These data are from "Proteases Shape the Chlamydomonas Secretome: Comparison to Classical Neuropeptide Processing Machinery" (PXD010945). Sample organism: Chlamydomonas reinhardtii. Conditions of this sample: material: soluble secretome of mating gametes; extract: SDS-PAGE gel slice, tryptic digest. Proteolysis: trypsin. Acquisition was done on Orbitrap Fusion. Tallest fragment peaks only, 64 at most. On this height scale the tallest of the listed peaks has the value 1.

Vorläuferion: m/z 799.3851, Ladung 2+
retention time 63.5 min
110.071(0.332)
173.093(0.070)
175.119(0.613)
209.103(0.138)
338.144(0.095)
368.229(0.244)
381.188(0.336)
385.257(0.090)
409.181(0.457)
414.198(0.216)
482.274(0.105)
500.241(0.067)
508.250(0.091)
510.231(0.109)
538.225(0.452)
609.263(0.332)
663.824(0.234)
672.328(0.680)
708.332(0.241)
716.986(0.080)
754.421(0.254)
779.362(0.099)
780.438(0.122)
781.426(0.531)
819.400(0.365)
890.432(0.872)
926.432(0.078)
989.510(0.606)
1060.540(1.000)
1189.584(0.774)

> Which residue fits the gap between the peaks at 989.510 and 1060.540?
The gap comes to 71.030. The residue that fits is alanine (A), residue mass 71.037.

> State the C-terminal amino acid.
Arginine, i.e. R.

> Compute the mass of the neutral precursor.
That works out to 1596.756 Da: (m/z − 1.00728) × 2.

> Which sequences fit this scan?
AEAHEAVAFPGEVDR
Match confidence: 0.99

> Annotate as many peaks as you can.
110.07 is imm(H); 173.09 is a2; 175.12 is y1; 209.10 is AH internal; 338.14 is EAH internal; 381.19 is b8-H2O^2; 409.18 is b4; 500.24 is y4-H2O; 510.23 is a5; 538.23 is b5; 609.26 is b6; 663.82 is y12^2; 672.33 is y6; 708.33 is b7; 779.36 is b8; 819.40 is y7; 890.43 is y8; 926.43 is b9; 989.51 is y9; 1060.54 is y10; 1189.58 is y11

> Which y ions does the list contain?
y1, y6, y7, y8, y9, y10, y11 and y12.

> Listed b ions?
b4, b5, b6, b7, b8 and b9.

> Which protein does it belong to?
glucose-6-phosphate 1-epimerase (CHLRE_07g347100v5, A8ITZ0), residues 175 to 189.

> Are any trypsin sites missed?
The peptide contains none.